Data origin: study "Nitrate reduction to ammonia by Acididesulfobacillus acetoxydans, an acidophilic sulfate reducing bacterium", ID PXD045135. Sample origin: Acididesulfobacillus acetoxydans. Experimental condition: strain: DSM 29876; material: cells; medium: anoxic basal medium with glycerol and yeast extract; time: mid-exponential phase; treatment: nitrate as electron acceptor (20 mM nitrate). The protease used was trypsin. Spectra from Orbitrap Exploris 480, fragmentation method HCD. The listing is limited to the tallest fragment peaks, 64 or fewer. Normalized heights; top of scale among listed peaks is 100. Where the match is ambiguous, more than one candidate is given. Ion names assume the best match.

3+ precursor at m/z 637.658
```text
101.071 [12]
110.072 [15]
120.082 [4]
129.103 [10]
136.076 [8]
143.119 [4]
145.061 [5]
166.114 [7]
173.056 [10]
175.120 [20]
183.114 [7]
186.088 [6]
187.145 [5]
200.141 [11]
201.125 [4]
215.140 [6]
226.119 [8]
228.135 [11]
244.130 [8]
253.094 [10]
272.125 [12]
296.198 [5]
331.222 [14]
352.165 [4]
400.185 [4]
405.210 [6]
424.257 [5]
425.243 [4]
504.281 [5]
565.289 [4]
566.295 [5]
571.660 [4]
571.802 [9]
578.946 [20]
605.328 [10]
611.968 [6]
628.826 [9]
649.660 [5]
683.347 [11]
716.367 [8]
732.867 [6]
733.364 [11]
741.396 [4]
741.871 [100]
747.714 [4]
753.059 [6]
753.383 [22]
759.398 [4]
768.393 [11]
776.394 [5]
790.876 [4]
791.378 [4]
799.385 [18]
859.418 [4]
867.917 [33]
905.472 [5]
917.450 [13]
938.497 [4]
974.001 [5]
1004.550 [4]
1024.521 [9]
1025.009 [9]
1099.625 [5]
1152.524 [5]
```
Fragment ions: y(1)-H2O at 129.103; imm Y at 136.076; b(2) at 186.088; y(5)-NH3 2+ at 244.130; y(4) at 405.210; y(5) at 504.281; y(6) at 605.328; y(7) at 768.393; y(9) at 938.497
First choice: ANAESVINSSGLYTVSNGK (confidence 90%)
PTMs: none; Formula: C80H131N23O31; Intensity explained: 11%; Bonds covered: 6 of 18; Protein match: Multiple sugar-binding periplasmic receptor ChvE (DEACI_0417, A0A8S0WW24); Position in protein: 358-376; Protein's organism: Acididesulfobacillus acetoxydans; Order taken from the database: A1-N2, A3-S10, G11-L12, S16-K19